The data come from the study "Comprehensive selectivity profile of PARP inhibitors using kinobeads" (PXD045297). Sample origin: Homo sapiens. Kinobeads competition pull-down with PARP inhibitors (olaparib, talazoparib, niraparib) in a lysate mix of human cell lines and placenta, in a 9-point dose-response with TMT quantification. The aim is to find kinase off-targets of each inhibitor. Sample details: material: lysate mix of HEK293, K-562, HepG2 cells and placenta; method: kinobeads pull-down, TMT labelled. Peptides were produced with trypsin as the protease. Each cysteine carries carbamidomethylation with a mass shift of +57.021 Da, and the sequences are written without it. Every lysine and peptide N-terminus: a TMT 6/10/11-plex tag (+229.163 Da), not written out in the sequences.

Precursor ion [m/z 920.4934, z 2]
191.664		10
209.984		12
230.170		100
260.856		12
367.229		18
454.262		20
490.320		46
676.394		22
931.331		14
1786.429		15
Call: HSFFSTIDWNK
Posterior probability: 90%
Molecular formula: C81[13C]8H128N18[15N]2O22 | Theoretical neutral mass: 1838.9721 Da | Precursor mass error: +0.1 ppm | Cleavages seen: 4 of 10 | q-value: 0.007 | Species: Homo sapiens | Observed mass: 1838.972 Da | Order not shown by the fragments: F3-D8, N10-K11
Peak assignments:
191.664		10 <none>
209.984		12 <none>
230.170		100 <intact tag>
260.856		12 <none>
367.229		18 <b1>
454.262		20 <b2>
490.320		46 <y2>
676.394		22 <y3>
931.331		14 <none>
1786.429		15 <none>